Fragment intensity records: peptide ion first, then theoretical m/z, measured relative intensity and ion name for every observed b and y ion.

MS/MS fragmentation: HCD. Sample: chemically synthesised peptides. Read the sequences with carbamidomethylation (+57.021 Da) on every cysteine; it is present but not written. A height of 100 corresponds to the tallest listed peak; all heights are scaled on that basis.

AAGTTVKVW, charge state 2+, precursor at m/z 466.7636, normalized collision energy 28
861.48: 13 y8+
790.45: 100 y7+
733.42: 17 y6+
728.43: 34 b8+
632.38: 56 y5+
629.36: 5 b7+
531.33: 35 y4+
501.27: 5 b6+
432.26: 36 y3+
431.25: 2 y8++
402.20: 2 b5+
395.73: 2 y7++
367.22: 6 y6++
316.69: 7 y5++
304.17: 15 y2+
301.15: 16 b4+
205.10: 54 y1+
200.10: 24 b3+
143.08: 95 b2+

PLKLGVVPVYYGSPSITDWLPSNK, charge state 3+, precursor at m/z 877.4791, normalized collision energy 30
1564.76: 5 y14+
1401.70: 11 y13+
1373.78: 3 b13+
1286.75: 3 b12+
1257.65: 30 y11+
1160.59: 9 y10+
1073.56: 8 y9+
962.48: 7 y17++
960.48: 24 y8+
903.60: 10 b9+
859.43: 12 y7+
804.53: 2 b8+
744.40: 12 y6+
707.48: 36 b7+
629.33: 18 y11++
608.41: 14 b6+
558.32: 13 y5+
533.84: 5 b10++
509.34: 2 b5+
452.30: 7 b9++
445.24: 100 y4+
402.77: 8 b8++
348.19: 6 y3+
339.24: 13 b3+
261.16: 7 y2+
211.14: 10 b2+
147.11: 7 y1+

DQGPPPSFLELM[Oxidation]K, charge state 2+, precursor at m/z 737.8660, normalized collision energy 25
1328.62: 1 b12+
1231.64: 32 y11+
1174.62: 15 y10+
1077.56: 42 y9+
1068.50: 1 b10+
980.51: 19 y8+
939.46: 1 b9+
883.46: 2 y7+
796.43: 4 y6+
680.35: 2 y12++
649.36: 5 y5+
616.32: 60 y11++
587.81: 100 y10++
539.29: 17 y9++
536.27: 7 y4+
495.22: 4 b5+
490.76: 2 y8++
407.23: 6 y3+
398.17: 5 b4+
301.11: 17 b3+
294.15: 5 y2+
244.09: 30 b2+
147.11: 5 y1+